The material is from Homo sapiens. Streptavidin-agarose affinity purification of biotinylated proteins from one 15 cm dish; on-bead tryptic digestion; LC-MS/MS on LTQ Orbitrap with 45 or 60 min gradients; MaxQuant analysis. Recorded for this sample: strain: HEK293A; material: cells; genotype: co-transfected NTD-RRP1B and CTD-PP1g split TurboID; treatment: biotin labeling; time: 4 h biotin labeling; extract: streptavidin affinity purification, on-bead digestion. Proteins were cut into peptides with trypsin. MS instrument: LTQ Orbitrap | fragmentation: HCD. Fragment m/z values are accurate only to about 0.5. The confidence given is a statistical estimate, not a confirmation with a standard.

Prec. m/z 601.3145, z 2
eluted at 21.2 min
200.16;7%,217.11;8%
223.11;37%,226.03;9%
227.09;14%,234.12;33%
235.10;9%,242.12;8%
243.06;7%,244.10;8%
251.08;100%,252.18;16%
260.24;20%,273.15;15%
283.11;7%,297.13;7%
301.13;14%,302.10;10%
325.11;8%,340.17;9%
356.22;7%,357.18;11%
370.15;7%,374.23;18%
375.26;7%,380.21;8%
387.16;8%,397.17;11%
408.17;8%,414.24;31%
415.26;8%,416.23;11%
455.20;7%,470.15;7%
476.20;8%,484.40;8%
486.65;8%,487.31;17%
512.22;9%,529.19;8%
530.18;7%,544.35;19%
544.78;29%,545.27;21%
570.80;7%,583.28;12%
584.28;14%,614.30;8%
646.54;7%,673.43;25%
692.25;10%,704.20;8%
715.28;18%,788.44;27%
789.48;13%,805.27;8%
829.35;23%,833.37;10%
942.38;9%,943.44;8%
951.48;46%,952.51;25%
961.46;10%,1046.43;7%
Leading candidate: LHYN[Deamidated]EGLNIK
Probability: 99%
Elemental formula: C54H84N14O17 | Error: +0.5 ppm | Explained intensity: 54% | Bond coverage: 8 of 9 | Observed mass: 1200.614 Da | Stretches of unproven order: I9-K10
Ion assignments:
200.16;7% ?,217.11;8% ?
223.11;37% a2,226.03;9% ?
227.09;14% ?,234.12;33% ?
235.10;9% ?,242.12;8% y2-H2O
243.06;7% ?,244.10;8% ?
251.08;100% b2,252.18;16% ?
260.24;20% y2,273.15;15% ?
283.11;7% ?,297.13;7% ?
301.13;14% ?,302.10;10% ?
325.11;8% ?,340.17;9% ?
356.22;7% y3-H2O,357.18;11% y3-NH3
370.15;7% ?,374.23;18% y3
375.26;7% ?,380.21;8% ?
387.16;8% ?,397.17;11% ?
408.17;8% ?,414.24;31% b3
415.26;8% b3 isotope,416.23;11% ?
455.20;7% ?,470.15;7% ?
476.20;8% y8 2+,484.40;8% ?
486.65;8% ?,487.31;17% y4
512.22;9% b4-NH3,529.19;8% b4
530.18;7% ?,544.35;19% y5
544.78;29% y9 2+,545.27;21% ?
570.80;7% ?,583.28;12% ?
584.28;14% ?,614.30;8% ?
646.54;7% ?,673.43;25% y6
692.25;10% ?,704.20;8% ?
715.28;18% b6,788.44;27% y7
789.48;13% y7 isotope,805.27;8% ?
829.35;23% ?,833.37;10% ?
942.38;9% b8,943.44;8% ?
951.48;46% y8,952.51;25% y8 isotope
961.46;10% ?,1046.43;7% ?